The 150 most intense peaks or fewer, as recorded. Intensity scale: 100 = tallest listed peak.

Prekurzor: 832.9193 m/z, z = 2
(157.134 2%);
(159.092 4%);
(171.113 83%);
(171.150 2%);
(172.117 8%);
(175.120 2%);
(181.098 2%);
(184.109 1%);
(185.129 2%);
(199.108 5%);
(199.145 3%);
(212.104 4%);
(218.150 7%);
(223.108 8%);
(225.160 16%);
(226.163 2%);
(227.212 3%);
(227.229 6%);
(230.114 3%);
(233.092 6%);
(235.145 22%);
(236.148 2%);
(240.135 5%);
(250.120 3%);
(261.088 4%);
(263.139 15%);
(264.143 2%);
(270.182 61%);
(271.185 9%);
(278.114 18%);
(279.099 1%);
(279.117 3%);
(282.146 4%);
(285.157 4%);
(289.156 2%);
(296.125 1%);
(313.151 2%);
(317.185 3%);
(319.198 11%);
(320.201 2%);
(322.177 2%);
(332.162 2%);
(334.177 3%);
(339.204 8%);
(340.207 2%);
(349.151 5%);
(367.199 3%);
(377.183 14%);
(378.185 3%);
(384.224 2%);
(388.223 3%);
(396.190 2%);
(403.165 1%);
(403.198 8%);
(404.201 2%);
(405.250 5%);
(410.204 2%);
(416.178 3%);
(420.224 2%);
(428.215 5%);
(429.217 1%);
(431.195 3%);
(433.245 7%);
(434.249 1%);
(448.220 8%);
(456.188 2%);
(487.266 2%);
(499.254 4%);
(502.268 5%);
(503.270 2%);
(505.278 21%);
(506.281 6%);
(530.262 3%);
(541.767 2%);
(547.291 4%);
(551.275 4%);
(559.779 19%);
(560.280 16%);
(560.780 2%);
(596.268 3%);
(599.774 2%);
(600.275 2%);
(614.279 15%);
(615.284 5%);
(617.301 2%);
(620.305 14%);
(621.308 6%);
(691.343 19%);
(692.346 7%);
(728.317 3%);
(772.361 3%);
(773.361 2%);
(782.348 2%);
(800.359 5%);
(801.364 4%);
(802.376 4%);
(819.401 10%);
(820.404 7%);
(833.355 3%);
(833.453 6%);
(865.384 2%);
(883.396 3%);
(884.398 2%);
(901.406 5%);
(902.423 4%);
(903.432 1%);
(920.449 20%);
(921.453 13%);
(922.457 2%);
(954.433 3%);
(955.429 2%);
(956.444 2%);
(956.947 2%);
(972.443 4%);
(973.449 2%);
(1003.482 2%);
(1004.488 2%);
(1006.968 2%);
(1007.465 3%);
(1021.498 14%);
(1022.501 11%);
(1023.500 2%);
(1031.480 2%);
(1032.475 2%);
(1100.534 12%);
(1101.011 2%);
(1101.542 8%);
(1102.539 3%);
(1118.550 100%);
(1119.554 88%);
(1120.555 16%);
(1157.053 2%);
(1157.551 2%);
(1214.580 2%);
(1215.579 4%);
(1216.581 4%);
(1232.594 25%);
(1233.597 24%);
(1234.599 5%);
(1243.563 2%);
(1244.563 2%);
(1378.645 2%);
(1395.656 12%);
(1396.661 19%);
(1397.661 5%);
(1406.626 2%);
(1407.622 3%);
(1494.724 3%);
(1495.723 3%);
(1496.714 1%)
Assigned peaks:
218.150 → y_2
319.198 → y_3
505.278 → y_4
620.305 → y_5
691.343 → y_6
819.401 → y_7
410.204 → y_7^2
920.449 → y_8
1021.498 → y_9
1118.550 → y_10
559.779 → y_10^2
1232.594 → y_11
1395.656 → y_12
1494.724 → y_13
171.113 → b_2
270.182 → b_3
433.245 → b_4
547.291 → b_5
487.266 → y_4-H2O
802.376 → y_7-NH3
1003.482 → y_9-H2O
1100.534 → y_10-H2O
1214.580 → y_11-H2O
530.262 → b_5-NH3
405.250 → a_4
171.150 → int. VV-CO
181.098 → int. PT-H2O
184.109 → int. NP-CO
199.108 → int. PT
199.145 → int. VV
212.104 → int. NP
230.114 → int. TQ
235.145 → int. VY-CO
250.120 → int. YN-CO
263.139 → int. VY
278.114 → int. YN
313.151 → int. NPT
377.183 → int. VYN
403.165 → int. DWT
416.178 → int. TQAD
428.215 → int. PTTQ
499.254 → int. PTTQA
614.279 → int. PTTQAD
159.092 → imm(W)
172.117 → b_2 isotope
236.148 → int. VY-CO isotope
264.143 → int. VY isotope
271.185 → b_3 isotope
279.117 → int. YN isotope
320.201 → y_3 isotope
378.185 → int. VYN isotope
429.217 → int. PTTQ isotope
434.249 → b_4 isotope
506.281 → y_4 isotope
560.280 → y_10^2 isotope
560.780 → y_10^2 2nd isotope
615.284 → int. PTTQAD isotope
621.308 → y_5 isotope
692.346 → y_6 isotope
820.404 → y_7 isotope
921.453 → y_8 isotope
922.457 → y_8 2nd isotope
1004.488 → y_9-H2O isotope
1022.501 → y_9 isotope
1023.500 → y_9 2nd isotope
1101.542 → y_10-H2O isotope
1102.539 → y_10-H2O 2nd isotope
1119.554 → y_10 isotope
1120.555 → y_10 2nd isotope
1233.597 → y_11 isotope
1234.599 → y_11 2nd isotope
1396.661 → y_12 isotope
1397.661 → y_12 2nd isotope
1495.723 → y_13 isotope
Peptide: AVVYNPTTQADWTAK, probability 0.99
Modified residues: none | Elemental formula: C75H113N19O24 | Backbone bonds with an ion: 12 of 14 | Source protein: Myosin-10 isoform X1 (myh10, A0A8M3BA62) | Species: Danio rerio | Neutral mass: 1663.824 Da

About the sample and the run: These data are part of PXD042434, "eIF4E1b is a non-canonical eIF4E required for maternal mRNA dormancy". The sample was taken from Danio rerio. The proteins underwent trypsin digestion. Spectra were acquired by HCD fragmentation.